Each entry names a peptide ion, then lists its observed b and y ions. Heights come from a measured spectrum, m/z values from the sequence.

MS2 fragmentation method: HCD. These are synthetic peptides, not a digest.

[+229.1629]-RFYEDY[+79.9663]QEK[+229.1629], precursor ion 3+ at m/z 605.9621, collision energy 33
193.639 6 b1++
267.173 7 b2++
348.705 14 b3++
376.276 29 y1
386.271 2 b1
413.226 28 b4++
470.740 100 b5++
505.318 23 y2
592.255 19 b6++
633.377 13 y3
656.284 14 b7++
720.805 12 b8++
825.446 2 b4
876.407 24 y4
940.473 4 b5
991.434 9 y5

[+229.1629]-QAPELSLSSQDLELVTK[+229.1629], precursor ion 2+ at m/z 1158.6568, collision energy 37
358.229 100 b1
376.276 33 y1
429.266 58 b2
477.323 45 y2
526.319 3 b3
576.392 22 y3
655.361 32 b4
689.476 16 y4
768.445 17 b5
818.518 10 y5
855.477 21 b6
931.603 13 y6
968.561 10 b7
1046.630 5 y7
1055.593 10 b8
1142.625 2 b9
1174.688 2 y8
1261.720 4 y9
1270.684 2 b10
1348.752 4 y10
1385.711 10 b11
1498.795 2 b12
1548.868 2 y12
1627.838 4 b13
1888.048 2 y15

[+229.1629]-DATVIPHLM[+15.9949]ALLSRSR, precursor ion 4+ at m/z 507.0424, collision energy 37
175.119 6 y1
253.146 1 y4++
262.151 2 y2
345.197 4 b1
366.230 1 y6++
400.561 11 y10+++
401.748 4 y7++
416.234 8 b2
432.912 16 y11+++
475.266 5 y8++
482.277 4 b7++
505.284 2 y4
517.282 66 b3
531.808 15 y9++
538.819 1 b8++
600.338 12 y10++
612.336 1 b9++
616.350 100 b4
618.368 11 y5
647.855 2 b10++
648.864 34 y11++
705.406 2 y12++
729.434 33 b5
731.452 4 y6
802.489 3 y7
1076.630 1 b8

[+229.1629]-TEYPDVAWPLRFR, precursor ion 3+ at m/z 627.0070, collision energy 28
175.119 6 y1
322.187 5 y2
344.716 7 y5++
437.756 5 y6++
460.260 5 b2
473.275 2 y7++
522.809 100 y8++
623.324 7 b3
628.849 1 y10++
688.425 11 y5
710.380 4 y11++
774.902 2 y12++
779.417 3 b11++
835.404 38 b5
852.951 3 b12++
934.472 3 b6
1005.509 8 b7

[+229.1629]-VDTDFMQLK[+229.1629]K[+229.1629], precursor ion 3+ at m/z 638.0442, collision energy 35
329.239 28 b1
367.270 10 y2++
376.276 43 y1
423.812 14 y3++
444.266 54 b2
487.842 18 y4++
545.313 5 b3
553.362 12 y5++
626.896 100 y6++
660.340 70 b4
684.410 8 y7++
733.534 13 y2
734.934 43 y8++
768.928 16 b9++
792.447 33 y9++
807.409 19 b5
846.618 9 y3
938.449 10 b6
974.676 5 y4
1066.508 8 b7
1105.717 2 y5
1179.592 4 b8
1252.785 2 y6